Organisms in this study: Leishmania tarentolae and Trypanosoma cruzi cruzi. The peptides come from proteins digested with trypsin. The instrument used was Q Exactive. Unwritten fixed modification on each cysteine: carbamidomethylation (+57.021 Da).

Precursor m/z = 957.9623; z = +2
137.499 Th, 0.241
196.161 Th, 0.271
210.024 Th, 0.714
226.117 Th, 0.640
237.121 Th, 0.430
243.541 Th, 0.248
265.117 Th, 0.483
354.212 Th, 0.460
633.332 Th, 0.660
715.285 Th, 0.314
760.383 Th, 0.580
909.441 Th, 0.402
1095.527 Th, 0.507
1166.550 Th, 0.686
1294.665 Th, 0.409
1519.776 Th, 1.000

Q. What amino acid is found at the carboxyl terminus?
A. Arginine, i.e. R.

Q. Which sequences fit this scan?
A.
1. TYMPQKAWFEPYTPR	99%

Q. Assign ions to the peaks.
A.
ion	m/z
int. PQ	226.117
a(2)	237.121
b(2)	265.117
int. PQK	354.212
y(5)	633.332
y(12)^2	760.383
y(7)	909.441
y(8)	1095.527
y(9)	1166.550
y(10)	1294.665
y(12)	1519.776

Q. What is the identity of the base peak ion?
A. The peak at m/z 1519.776 belongs to y(12), i.e. the last 12 residues (PQKAWFEPYTPR), charge 1+.

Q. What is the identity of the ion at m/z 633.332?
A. Ion: y(5). m/z: 633.332. Corresponds to the last 5 residues (PYTPR), charge 1+.